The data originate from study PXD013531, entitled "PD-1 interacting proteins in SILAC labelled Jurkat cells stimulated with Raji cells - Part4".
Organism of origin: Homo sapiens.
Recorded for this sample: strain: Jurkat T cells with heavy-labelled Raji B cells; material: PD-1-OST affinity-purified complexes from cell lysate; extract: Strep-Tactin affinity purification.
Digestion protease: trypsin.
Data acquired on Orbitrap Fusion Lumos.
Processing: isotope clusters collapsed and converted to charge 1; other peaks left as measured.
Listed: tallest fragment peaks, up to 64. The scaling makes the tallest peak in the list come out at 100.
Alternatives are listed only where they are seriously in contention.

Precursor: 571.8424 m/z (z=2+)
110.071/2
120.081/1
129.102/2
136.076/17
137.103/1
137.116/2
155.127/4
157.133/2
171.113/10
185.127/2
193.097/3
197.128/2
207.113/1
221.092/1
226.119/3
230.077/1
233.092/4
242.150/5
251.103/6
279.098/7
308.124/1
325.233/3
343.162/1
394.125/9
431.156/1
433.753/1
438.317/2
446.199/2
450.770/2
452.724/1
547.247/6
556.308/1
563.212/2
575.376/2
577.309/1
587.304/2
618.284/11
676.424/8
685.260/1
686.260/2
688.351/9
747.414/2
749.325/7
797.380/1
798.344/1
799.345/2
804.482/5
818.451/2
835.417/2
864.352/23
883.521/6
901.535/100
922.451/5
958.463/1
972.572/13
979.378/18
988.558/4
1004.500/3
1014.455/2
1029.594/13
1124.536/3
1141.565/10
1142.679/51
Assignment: LGAPQTHLGLK[+8.0142] (99%)
Share of listed intensity explained: 56% | Bonds covered: 9 of 10 | Residues whose order the peaks leave open: G9-L10
Annotated peaks: 155.127 -> y1+ | 325.233 -> y3+ | 438.317 -> y4+ | 575.376 -> y5+ | 676.424 -> y6+ | 804.482 -> y7+ | 901.535 -> y8+ | 972.572 -> y9+ | 1029.594 -> y10+ | 171.113 -> b2+ | 242.150 -> b3+ | 818.451 -> b8+ | 988.558 -> b10+ | 137.116 -> y1-H2O+ | 883.521 -> y8-H2O+ | 1142.679 -> p+ | 226.119 -> internal PQ | 577.309 -> internal PQTHL | 110.071 -> immonium H